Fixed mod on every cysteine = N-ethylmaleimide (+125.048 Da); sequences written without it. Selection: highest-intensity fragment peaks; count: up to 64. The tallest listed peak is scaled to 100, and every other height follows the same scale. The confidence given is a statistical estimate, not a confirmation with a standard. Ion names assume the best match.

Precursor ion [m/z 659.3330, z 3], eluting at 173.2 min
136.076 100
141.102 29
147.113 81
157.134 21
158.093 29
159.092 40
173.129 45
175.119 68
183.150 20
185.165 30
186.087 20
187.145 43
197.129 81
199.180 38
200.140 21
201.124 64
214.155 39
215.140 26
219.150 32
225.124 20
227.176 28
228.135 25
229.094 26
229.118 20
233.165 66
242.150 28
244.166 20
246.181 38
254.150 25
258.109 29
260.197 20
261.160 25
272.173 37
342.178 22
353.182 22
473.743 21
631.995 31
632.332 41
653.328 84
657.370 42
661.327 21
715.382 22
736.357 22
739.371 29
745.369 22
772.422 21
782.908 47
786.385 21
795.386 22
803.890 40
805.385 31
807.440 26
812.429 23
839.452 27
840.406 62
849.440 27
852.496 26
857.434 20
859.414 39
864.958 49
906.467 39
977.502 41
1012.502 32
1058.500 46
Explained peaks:
m/z 147.11: y1 +K
m/z 246.18: y2 +V
m/z 736.36: y6
m/z 849.44: y7 +L
m/z 1012.50: y8 +Y
m/z 739.37: y12++
m/z 803.89: y13++ +E
m/z 242.15: b2 +QL
m/z 795.39: y13-NH3++
m/z 859.41: y14-NH3++
m/z 225.12: b2-NH3
m/z 353.18: b3-NH3
m/z 473.74: b8-H2O++
m/z 214.16: a2
m/z 653.33: precursor-H2O+++
m/z 136.08: immonium Y
ID: QLQEQLSHYLDM(ox)VEVK
Confidence: secure
Mods: oxidation on M12 | Chemical formula: C86H138N22O29S | Precursor error: +2.6 ppm | Share of listed intensity explained: 29% | Backbone bonds with an ion: 8 of 15 | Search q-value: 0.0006 | Source protein: Vacuolar protein sorting-associated protein 54 (scat, Q9VLC0) | Location: 264-279 | Residues whose order the peaks leave open: Q1-L2, Q5-H8, D11-E14

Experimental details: Biological source: Drosophila melanogaster. Sample details: strain: S2R+; material: cells; genotype: control knockdown (lacZ dsRNA). The proteins underwent trypsin digestion. Precursors were fragmented using HCD; instrument: Q Exactive Plus.